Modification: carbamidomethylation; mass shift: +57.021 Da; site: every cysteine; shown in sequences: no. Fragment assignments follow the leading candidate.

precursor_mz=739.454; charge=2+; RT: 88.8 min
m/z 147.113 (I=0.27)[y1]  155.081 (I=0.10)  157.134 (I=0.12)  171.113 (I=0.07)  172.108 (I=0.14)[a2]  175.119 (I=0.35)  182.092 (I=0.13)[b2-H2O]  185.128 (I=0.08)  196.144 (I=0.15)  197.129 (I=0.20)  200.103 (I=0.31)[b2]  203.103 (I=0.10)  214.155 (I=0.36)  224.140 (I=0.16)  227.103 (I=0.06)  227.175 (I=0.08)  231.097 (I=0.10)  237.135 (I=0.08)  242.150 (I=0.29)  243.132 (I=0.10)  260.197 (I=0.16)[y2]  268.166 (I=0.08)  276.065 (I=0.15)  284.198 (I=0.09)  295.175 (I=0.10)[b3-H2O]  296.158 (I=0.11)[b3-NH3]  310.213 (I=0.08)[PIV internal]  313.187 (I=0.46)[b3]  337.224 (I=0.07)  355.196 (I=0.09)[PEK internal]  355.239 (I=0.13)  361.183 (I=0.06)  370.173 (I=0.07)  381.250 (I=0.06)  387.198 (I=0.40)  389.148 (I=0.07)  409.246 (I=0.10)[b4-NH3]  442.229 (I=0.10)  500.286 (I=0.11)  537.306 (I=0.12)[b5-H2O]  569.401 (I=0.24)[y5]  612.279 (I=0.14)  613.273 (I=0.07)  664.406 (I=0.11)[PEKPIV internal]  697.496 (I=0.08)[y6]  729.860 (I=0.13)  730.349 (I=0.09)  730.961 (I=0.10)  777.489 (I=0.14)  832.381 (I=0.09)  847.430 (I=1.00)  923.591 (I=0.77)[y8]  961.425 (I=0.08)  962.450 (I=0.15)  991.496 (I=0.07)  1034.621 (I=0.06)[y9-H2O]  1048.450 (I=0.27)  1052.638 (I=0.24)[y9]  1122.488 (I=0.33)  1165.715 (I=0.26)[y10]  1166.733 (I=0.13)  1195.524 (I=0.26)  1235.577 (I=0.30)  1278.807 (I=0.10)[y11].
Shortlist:
- QAILEPEKPIVLK | very high, 99%
PTMs: none
Chemical formula: C69H120N16O19
Matched intensity: 36%
Bonds covered: 8 of 12
Organism: Rattus norvegicus
Likely co-fragmented peptide: QLICDPSYIPDR, 2+, precursor 738.86. Ions: 175.12 [y1], 242.15 [b2], 387.20 [y3], 500.29 [y4], 847.43 [y7], 1122.49 [y9], 1235.58 [y10]

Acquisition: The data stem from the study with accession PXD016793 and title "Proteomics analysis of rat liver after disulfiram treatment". Origin (species): Rattus norvegicus. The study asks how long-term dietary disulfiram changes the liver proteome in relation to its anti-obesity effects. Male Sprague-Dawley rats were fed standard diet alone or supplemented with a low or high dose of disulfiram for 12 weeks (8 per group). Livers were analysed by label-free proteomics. Conditions of this sample: strain: Sprague-Dawley; material: liver; treatment: disulfiram; dose: 100 mg/kg body weight; medium: standard diet; time: 12 weeks. The peptides result from digestion with trypsin. Note that the data were acquired on Q Exactive with HCD fragmentation.